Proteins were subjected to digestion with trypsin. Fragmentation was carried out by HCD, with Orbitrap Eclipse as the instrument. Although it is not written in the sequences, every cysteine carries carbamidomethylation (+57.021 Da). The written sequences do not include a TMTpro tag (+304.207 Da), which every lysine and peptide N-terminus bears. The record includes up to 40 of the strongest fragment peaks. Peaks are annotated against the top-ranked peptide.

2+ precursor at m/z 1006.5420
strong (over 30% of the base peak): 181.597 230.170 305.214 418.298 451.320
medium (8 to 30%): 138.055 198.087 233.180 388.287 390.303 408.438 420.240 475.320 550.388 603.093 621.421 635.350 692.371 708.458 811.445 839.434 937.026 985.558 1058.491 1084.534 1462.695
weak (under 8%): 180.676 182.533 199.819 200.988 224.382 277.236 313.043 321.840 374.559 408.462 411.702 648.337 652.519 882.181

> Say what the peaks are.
[(451.320, "y1"), (550.388, "y2"), (621.421, "y3"), (708.458, "y4"), (985.558, "y7"), (418.298, "b1"), (475.320, "b2"), (635.350, "b3"), (692.371, "b4"), (839.434, "b5"), (1084.534, "b8"), (1462.695, "b12"), (390.303, "a1"), (811.445, "a5"), (305.214, "whole tag")]

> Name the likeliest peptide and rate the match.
{"IGCGFSTGYGSAVK": 0.99}

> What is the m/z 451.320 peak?
m/z 451.320 is assigned as y1, that is, the last residue (K), charge 1+.

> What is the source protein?
Alcohol dehydrogenase 1 (Adh1, P00329), residues 173 to 186.

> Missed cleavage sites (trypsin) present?
No, none.

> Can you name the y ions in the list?
y1, y2, y3, y4 and y7.